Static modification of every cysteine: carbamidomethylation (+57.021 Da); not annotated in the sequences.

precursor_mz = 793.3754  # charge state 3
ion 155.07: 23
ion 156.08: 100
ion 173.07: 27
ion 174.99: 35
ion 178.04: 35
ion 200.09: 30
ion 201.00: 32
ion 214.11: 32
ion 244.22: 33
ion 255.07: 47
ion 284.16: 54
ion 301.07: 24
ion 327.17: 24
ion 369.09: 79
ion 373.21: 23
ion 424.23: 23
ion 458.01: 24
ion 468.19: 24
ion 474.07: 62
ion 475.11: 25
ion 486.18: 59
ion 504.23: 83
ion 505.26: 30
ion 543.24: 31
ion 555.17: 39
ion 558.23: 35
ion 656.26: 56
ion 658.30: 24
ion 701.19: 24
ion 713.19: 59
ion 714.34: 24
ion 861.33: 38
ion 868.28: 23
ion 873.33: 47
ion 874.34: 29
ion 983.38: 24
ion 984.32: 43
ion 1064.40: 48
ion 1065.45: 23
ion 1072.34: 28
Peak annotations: y1 = 156.08; b4 = 504.23; y3 = 369.09; y7 = 713.19; b4-H2O = 486.18; y6 = 656.26; b10 = 1064.40; y8 = 873.33; y2 = 255.07; y5 = 555.17; y16++ = 861.33; b4 isotope = 505.26; y8 isotope = 874.34; y10 = 1072.34; b6 = 658.30; y7 isotope = 714.34; b5++ = 301.07; y4 = 468.19; y13++ = 701.19; y9-H2O = 983.38; b10 isotope = 1065.45
Sequence: FDKLPGFGDSIEAQCGTSVNVH
How sure: very high
PTMs: only the fixed ones
Precursor error: +1.5 ppm
Matched intensity: 60%
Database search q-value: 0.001
Precursor neutral mass: 2377.104 Da
Residues the ladder does not order: F1-L4, F7-D9, I11-E12, A13-Q14

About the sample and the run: The sample was digested using trypsin. The data were collected using HCD fragmentation. Fragment m/z values are accurate only to about 0.5.